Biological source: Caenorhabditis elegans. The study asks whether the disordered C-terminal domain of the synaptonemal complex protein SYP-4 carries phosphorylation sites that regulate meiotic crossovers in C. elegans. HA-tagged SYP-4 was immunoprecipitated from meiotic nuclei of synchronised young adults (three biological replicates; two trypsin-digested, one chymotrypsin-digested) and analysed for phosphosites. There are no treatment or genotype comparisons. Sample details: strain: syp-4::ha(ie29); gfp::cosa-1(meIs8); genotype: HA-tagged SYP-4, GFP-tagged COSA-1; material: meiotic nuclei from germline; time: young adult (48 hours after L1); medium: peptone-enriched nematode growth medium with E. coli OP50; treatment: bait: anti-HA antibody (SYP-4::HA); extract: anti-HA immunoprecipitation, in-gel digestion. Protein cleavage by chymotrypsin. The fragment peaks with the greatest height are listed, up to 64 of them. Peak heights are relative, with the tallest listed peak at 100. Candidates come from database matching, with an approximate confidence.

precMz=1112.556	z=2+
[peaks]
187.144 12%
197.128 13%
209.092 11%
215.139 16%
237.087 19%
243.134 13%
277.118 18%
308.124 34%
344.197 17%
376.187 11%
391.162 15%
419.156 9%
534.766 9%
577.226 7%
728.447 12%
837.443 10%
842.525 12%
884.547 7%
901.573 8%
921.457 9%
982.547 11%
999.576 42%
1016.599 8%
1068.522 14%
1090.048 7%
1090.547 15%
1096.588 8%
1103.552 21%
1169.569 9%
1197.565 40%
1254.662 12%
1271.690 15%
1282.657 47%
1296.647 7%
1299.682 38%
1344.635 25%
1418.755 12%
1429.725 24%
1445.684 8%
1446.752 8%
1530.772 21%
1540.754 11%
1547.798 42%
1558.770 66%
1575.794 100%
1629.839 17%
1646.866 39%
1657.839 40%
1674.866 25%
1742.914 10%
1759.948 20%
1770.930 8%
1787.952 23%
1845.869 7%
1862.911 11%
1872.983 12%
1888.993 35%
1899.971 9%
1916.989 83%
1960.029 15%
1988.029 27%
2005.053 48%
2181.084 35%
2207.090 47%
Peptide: ITFPIRRDNGEFEVIEAW(diox)
Estimated confidence: probable, 90%
Mods: dioxidation on W18
Chemical formula: C101H150N26O31
Calculated monoisotopic mass: 2223.0960 Da
Matched intensity: 69%
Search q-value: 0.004
Protein match: Glutamate dehydrogenase (gdh-1, Q23621)
Residues: 96-113
Residues the ladder does not order: I1-T2, P4-R6, N9-E11
Fragment assignments:
187.144,a2
197.128,b2-H2O
215.139,b2
237.087,y1
243.134,internal-IE
277.118,internal-EF
308.124,y2
344.197,b3-H2O
376.187,internal-FEV
419.156,y3-H2O
728.447,b6
884.547,b7
982.547,b8-NH3
999.576,b8
1096.588,b9-NH3
1103.552,precursor-H2O++
1271.690,a11
1282.657,b11-NH3
1299.682,b11
1418.755,a12
1429.725,b12-NH3
1446.752,b12
1547.798,a13
1558.770,b13-NH3
1575.794,b13
1646.866,a14
1657.839,b14-NH3
1674.866,b14
1759.948,a15
1770.930,b15-NH3
1787.952,b15
1845.869,y15-NH3
1862.911,y15
1888.993,a16
1899.971,b16-NH3
1916.989,b16
1960.029,a17
1988.029,b17